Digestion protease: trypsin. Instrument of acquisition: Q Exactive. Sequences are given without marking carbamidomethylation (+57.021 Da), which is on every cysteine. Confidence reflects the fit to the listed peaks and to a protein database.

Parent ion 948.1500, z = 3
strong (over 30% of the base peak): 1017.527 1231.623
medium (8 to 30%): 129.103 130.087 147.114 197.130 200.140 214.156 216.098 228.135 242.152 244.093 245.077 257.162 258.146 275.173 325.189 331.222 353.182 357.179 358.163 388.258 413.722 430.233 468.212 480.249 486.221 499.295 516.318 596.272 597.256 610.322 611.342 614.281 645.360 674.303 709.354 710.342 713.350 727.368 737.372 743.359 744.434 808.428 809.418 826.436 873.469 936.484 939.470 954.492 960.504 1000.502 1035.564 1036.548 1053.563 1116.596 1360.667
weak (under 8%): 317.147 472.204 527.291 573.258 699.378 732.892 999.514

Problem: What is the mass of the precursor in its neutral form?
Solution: Computed: 2841.428 Da. Method: (m/z − 1.00728) × 3.

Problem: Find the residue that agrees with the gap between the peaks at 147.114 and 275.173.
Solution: Gap 128.059: glutamine (Q), residue mass 128.059.

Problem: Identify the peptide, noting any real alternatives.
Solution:
1) QLGADEIVQVTTNLEDVGSEVEQIQK | very high

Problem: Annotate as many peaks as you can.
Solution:
  129.103 y1-H2O
  130.087 y1-NH3
  147.114 y1
  200.140 internal VQ-CO
  214.156 a2
  216.098 internal TN
  228.135 internal VQ
  242.152 b2
  244.093 internal GAD
  245.077 internal DE
  257.162 y2-H2O
  258.146 y2-NH3
  275.173 y2
  317.147 internal TTN
  353.182 b4-NH3
  357.179 internal NLE
  358.163 internal DEI
  388.258 y3
  430.233 internal QVTT
  468.212 b5-NH3
  472.204 internal NLED
  486.221 internal EVEQ
  499.295 y4-NH3
  516.318 y4
  596.272 b6-H2O
  597.256 b6-NH3
  614.281 b6
  645.360 y5
  709.354 b7-H2O
  710.342 b7-NH3
  727.368 b7
  744.434 y6
  808.428 b8-H2O
  826.436 b8
  873.469 y7
  936.484 b9-H2O
  954.492 b9
  960.504 y8
  999.514 y9-H2O
  1000.502 y9-NH3
  1017.527 y9
  1053.563 b10
  1116.596 y10
  1231.623 y11
  1360.667 y12

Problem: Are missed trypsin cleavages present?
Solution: No missed sites.